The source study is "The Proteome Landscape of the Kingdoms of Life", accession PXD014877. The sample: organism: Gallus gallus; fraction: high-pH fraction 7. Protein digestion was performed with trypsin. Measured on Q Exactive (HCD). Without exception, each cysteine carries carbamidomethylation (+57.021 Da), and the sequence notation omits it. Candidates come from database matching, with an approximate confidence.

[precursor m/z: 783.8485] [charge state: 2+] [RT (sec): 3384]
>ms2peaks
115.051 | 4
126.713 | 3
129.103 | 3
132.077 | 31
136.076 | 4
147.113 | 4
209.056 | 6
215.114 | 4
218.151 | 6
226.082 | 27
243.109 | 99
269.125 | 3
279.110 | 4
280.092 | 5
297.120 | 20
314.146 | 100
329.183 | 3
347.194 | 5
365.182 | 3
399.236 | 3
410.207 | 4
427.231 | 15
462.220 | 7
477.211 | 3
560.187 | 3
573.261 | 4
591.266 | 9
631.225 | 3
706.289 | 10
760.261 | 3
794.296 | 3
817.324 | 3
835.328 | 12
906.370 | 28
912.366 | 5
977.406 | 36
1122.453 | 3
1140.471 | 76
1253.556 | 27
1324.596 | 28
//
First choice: NQAIYAAEDEDEAK
Certainty: 99%
PTMs: none; Monoisotopic mass: 1565.6845 Da; Error: -1.3 ppm; Explained intensity: 87%; Cleavages seen: 12 of 13; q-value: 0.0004; Source protein: Lariat debranching enzyme (DBR1, Q5ZLM2); Taxon: Gallus gallus; Precursor neutral mass: 1565.682 Da
Assignments:
y1-H2O	129.103
imm(Y)	136.076
y1	147.113
a2	215.114
y2	218.151
b2-NH3	226.082
b2	243.109
b3-NH3	297.120
b3	314.146
y3-H2O	329.183
y3	347.194
a4	399.236
b4-NH3	410.207
b4	427.231
y4	462.220
y5	591.266
y6	706.289
y7-H2O	817.324
y7	835.328
y8	906.370
y9	977.406
y10-H2O	1122.453
y10	1140.471
y11	1253.556
y12	1324.596